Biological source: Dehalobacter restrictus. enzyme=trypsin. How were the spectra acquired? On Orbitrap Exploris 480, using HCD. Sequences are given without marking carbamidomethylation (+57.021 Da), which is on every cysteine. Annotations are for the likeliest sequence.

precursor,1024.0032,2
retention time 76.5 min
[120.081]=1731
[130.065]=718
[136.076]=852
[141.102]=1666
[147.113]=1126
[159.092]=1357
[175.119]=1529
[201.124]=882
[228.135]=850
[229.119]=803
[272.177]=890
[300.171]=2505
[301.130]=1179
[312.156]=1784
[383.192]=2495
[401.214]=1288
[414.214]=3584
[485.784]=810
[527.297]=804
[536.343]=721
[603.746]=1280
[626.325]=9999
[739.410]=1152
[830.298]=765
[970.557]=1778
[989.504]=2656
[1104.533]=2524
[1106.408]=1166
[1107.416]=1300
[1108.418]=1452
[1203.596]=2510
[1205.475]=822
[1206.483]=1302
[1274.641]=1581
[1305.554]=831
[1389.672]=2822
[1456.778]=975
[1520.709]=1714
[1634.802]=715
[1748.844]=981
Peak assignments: y1 175.119 | y3 401.214 | y5 626.325 | y6 739.410 | y8 989.504 | y9 1104.533 | y10 1203.596 | y11 1274.641 | y12 1389.672 | y13 1520.709 | b2 300.171 | b3 414.214 | b4 527.297 | a2 272.177 | int(NL) 228.135 | int(WN) 301.130 | immonium Y 136.076 | immonium W 159.092
Call: IWNLMDAVDSYIPQPER [confident, 99%]
Monoisotopic mass: 2045.9881 Da
Error: +1.8 ppm
Intensity explained: 60%
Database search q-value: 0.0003
Protein match: Elongation factor Tu (tuf, A0A857DGL7)
Protein positions: 194-210